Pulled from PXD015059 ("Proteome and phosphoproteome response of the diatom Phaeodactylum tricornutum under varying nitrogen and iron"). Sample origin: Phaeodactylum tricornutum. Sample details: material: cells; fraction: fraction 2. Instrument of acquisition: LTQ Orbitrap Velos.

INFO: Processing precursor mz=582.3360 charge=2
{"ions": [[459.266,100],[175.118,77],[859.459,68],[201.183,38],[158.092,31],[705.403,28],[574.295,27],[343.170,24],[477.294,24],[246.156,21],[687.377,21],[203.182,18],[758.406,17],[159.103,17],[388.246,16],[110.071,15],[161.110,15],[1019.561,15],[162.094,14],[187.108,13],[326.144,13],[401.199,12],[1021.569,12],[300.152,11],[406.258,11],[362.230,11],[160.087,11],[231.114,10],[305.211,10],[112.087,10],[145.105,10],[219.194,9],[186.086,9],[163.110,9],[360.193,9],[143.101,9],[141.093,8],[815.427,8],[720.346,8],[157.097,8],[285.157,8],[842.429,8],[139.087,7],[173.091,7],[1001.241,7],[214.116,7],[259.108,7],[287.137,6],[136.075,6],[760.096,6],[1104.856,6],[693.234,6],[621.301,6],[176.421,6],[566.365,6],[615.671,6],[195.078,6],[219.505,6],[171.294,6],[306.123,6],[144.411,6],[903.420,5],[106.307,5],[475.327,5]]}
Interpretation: [iTRAQ8plex]-TAIDVNAR
Reliability: 0.99
PTMs: an iTRAQ 8-plex tag on the N-terminus
Calculated monoisotopic mass: 1162.6613 Da
Observed mass: 1162.657 Da
Ions assigned:
- 175.12: y1 +R
- 246.16: y2 +A
- 360.19: y3 +N
- 459.27: y4 +V
- 574.30: y5 +D
- 687.38: y6 +I
- 758.41: y7 +A
- 406.26: b1 +[iTRAQ8plex]-T
- 477.29: b2 +A
- 705.40: b4 +ID
- 158.09: y1-17
- 343.17: y3-17
- 186.09: int NA
- 214.12: int VN
- 285.16: int VNA
- 300.15: int AID
- 112.09: R-17 immonium
- 305.21: intact tag